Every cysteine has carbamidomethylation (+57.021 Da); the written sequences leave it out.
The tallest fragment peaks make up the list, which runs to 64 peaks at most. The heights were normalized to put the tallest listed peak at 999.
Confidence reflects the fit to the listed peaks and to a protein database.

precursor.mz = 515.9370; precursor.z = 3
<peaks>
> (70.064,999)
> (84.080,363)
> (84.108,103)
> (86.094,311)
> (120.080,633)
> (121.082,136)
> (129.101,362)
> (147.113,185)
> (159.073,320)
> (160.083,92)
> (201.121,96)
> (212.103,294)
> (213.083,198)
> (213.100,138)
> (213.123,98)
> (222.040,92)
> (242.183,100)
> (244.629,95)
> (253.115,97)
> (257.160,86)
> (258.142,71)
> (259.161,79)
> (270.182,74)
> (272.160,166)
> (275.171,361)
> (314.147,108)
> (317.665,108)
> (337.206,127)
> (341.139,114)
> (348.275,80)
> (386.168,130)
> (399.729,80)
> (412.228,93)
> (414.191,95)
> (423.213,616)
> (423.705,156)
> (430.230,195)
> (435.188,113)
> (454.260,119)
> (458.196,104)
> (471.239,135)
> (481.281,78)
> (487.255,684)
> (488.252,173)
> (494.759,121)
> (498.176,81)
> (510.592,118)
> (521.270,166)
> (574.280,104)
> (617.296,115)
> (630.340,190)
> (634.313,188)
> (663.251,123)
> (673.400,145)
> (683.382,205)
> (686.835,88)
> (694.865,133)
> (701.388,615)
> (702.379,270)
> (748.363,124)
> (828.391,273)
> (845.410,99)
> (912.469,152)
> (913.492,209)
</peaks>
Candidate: SALKETAPNFPDQK [99%]
Elemental formula: C68H108N18O23; Calculated mass: 1544.7835 Da; Precursor mass error: +3.7 ppm; Matched intensity: 60%; Backbone bonds with an ion: 8 of 13; From protein: ABC transporter (HFX_1477, I3R4M5); Protein positions: 129-142; Taxon: Haloferax mediterranei
Peak identities:
- immonium P, 70.064
- immonium K-NH3, 84.080
- immonium L/I, 86.094
- immonium F, 120.080
- immonium F+i, 121.082
- y1, 147.113
- internal PN, 212.103
- y2-H2O, 257.160
- y2-NH3, 258.142
- b3, 272.160
- y2, 275.171
- y5²⁺, 317.665
- b8²⁺, 399.729
- y7²⁺, 423.213
- internal KETA, 430.230
- y4, 487.255
- b10-H2O²⁺, 521.270
- y5-NH3, 617.296
- b6, 630.340
- y5, 634.313
- b7-H2O, 683.382
- b7, 701.388
- y6, 748.363
- y7-NH3, 828.391
- y7, 845.410
- b9, 912.469

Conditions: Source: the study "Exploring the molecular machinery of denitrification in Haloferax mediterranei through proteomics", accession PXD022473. The sample was obtained from Haloferax mediterranei ATCC 33500. Conditions of this sample: strain: R-4 (ATCC 33500); material: membrane fraction (detergent micelles); genotype: wild type; treatment: anaerobic with 50 mM nitrate (denitrifying); time: 6 days anaerobic incubation; medium: 20% salt water with 0.5% yeast extract; extract: Triton X-100 solubilised membrane proteins; method: reversed-phase peptide LC, positive ESI QTOF, Auto MS/MS. The protease used was trypsin. How were the ions fragmented? By CID.